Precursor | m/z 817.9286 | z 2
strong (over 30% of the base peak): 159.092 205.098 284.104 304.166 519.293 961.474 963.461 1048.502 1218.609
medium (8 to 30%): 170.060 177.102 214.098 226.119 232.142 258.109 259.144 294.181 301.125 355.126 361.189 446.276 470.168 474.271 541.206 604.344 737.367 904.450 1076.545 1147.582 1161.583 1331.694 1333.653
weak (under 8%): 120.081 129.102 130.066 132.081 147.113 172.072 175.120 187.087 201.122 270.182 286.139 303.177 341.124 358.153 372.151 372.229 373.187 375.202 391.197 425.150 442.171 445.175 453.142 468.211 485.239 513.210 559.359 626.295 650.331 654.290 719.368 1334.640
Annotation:
  120.081 imm. F
  175.120 y1
  177.102 a2
  187.087 b2-H2O
  205.098 b2
  232.142 y2
  270.182 int. VLG
  303.177 y3
  304.166 b3
  446.276 a5
  474.271 b5
  604.344 y6
  719.368 y7
  904.450 y9
  961.474 y10
  1048.502 y11
  1161.583 y12
  1218.609 y13
  1331.694 y14
Candidates:
  GFVLGISGGQDSTLAGR	very high
Modified residues: none
Molecular formula: C70H115N21O24
Precursor error: +0.2 ppm
Backbone bonds with an ion: 12 of 16
From protein: NH(3)-dependent NAD(+) synthetase (nadE, P08164)
Organism: Bacillus subtilis

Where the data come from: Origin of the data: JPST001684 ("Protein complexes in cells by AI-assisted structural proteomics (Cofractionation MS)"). Material from Bacillus subtilis subsp. subtilis str. 168 was analysed. Recorded for this sample: strain: 168. Digestion was done with trypsin. Measured on Q Exactive.